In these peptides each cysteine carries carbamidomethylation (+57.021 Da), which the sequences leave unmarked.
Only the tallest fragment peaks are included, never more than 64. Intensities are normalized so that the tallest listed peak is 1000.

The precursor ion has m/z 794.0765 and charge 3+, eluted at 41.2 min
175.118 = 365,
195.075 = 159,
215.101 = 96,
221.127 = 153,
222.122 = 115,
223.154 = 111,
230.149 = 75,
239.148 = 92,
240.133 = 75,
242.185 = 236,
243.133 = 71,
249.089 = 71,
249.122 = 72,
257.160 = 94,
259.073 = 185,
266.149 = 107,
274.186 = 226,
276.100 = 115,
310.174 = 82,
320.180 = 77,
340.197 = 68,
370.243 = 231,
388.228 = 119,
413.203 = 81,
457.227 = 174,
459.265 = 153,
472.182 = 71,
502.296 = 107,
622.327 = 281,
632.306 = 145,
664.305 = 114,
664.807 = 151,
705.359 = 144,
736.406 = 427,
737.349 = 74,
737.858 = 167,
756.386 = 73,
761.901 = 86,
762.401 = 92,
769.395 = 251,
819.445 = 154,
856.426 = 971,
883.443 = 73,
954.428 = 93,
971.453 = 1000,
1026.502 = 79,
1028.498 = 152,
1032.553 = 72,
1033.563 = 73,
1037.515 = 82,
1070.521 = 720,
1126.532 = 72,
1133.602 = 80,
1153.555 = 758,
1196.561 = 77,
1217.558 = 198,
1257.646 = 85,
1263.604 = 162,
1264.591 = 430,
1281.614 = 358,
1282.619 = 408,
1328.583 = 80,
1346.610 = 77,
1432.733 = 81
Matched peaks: y1 (175.118), y2 (274.186), y4 (502.296), y5++ (320.180), y6 (736.406), y7 (883.443), b2 (215.101), b4 (457.227), b6 (756.386), y2-NH3 (257.160), y5-NH3 (622.327), y7-CH4SO (819.445), y9-CH4SO (1032.553), y10-CH4SO (1133.602), b3-H2O (310.174), y9-CH4SO M+1 (1033.563)
Peptide: [+26.0157]-TSLEIWKDALTNVM[+15.9949]PHVEVR [weak, 40%]; else other [weak, 60%]
Measured neutral mass: 2379.208 Da

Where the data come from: The sample was taken from Flavobacterium johnsoniae UW101. Conditions of this sample: strain: UW101; material: soluble fraction; extract: SDS-PAGE gel bands, trypsin digest. Proteins were proteolysed with trypsin. The spectra were recorded on Orbitrap Fusion Lumos.